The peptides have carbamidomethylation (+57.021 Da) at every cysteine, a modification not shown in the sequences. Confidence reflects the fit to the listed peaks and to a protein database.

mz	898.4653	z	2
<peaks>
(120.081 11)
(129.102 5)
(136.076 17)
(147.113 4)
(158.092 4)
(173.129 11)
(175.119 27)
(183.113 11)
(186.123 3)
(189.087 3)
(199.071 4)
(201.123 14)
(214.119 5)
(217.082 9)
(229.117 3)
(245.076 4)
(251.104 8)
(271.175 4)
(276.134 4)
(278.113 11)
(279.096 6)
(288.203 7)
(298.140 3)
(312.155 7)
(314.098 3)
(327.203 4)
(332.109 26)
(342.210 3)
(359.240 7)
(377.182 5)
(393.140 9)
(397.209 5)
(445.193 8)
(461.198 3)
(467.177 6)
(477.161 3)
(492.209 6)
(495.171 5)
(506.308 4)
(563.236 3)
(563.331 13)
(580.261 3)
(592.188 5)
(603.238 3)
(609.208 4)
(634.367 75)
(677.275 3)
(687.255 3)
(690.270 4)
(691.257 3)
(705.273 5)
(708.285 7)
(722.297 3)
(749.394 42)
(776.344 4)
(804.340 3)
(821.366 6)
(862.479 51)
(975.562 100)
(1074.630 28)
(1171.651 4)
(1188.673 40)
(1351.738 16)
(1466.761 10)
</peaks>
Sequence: ISEDYNVLLDAGFALR
Posterior probability: 0.99
Mods: none | Theoretical neutral mass: 1794.9152 Da | Precursor error: +0.5 ppm | Neutral mass: 1794.916 Da | Stretches of unproven order: I1-S2
Matched peaks:
<peaks>
(120.081 11) "immonium F"
(129.102 5) "unknown"
(136.076 17) "immonium Y"
(147.113 4) "unknown"
(158.092 4) "y1-17"
(173.129 11) "a2"
(175.119 27) "y1"
(183.113 11) "b2-18"
(186.123 3) "internal-NV-28"
(189.087 3) "internal-SE-28"
(199.071 4) "internal-SE-18"
(201.123 14) "b2"
(214.119 5) "internal-NV"
(217.082 9) "internal-SE"
(229.117 3) "internal-LD"
(245.076 4) "internal-ED"
(251.104 8) "internal-DY-28"
(271.175 4) "y2-17"
(276.134 4) "internal-AGF"
(278.113 11) "internal-YN"
(279.096 6) "internal-DY"
(288.203 7) "y2"
(298.140 3) "unknown"
(312.155 7) "b3-18"
(314.098 3) "internal-SED-18"
(327.203 4) "internal-NVL"
(332.109 26) "internal-SED"
(342.210 3) "y3-17"
(359.240 7) "y3"
(377.182 5) "internal-YNV"
(393.140 9) "internal-DYN"
(397.209 5) "unknown"
(445.193 8) "b4"
(461.198 3) "unknown"
(467.177 6) "unknown"
(477.161 3) "unknown"
(492.209 6) "internal-DYNV"
(495.171 5) "internal-SEDY"
(506.308 4) "y4"
(563.236 3) "unknown"
(563.331 13) "y5"
(580.261 3) "unknown"
(592.188 5) "unknown"
(603.238 3) "unknown"
(609.208 4) "unknown"
(634.367 75) "y6"
(677.275 3) "unknown"
(687.255 3) "unknown"
(690.270 4) "unknown"
(691.257 3) "unknown"
(705.273 5) "b6-17"
(708.285 7) "unknown"
(722.297 3) "b6"
(749.394 42) "y7"
(776.344 4) "unknown"
(804.340 3) "b7-17"
(821.366 6) "b7"
(862.479 51) "y8"
(975.562 100) "y9"
(1074.630 28) "y10"
(1171.651 4) "y11-17"
(1188.673 40) "y11"
(1351.738 16) "y12"
(1466.761 10) "y13"
</peaks>

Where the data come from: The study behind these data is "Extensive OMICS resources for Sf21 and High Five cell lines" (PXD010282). Species in the dataset: Spodoptera frugiperda and Trichoplusia ni. The sample: strain: Sf21; material: cells; extract: tryptic peptides, high pH reversed-phase prefractionated; method: MaxQuant Andromeda peak list, HCD FTMS. The proteins were cleaved with trypsin. Processing: isotope clusters collapsed and converted to charge 1; other peaks left as measured.